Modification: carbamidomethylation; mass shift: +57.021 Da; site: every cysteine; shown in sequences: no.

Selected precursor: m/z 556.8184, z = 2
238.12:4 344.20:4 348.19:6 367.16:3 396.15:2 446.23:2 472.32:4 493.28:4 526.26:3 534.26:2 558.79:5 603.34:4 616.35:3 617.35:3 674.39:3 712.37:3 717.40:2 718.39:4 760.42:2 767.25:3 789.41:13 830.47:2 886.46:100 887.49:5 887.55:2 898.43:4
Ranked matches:
1. LLPDAEIVSR	90%
Chemical formula: C49H85N13O16
Calculated monoisotopic mass: 1111.6237 Da
Precursor error: -1.3 ppm
Intensity explained: 62%
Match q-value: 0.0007
Protein match: ATP-dependent DNA helicase (CCNA_00694, A0A0H3C6D8)
Residues: 142-151
Order not fixed by the main ion series: E6-R10
Interpreted peaks: 603.34: y5, 674.39: y6, 789.41: y7, 886.46: y8

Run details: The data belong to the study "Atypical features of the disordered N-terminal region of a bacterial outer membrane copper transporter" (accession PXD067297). Species of origin: Caulobacter vibrioides NA1000. The sample: strain: NA1000; medium: PYE. Digest: trypsin. Analysis was carried out on timsTOF Pro.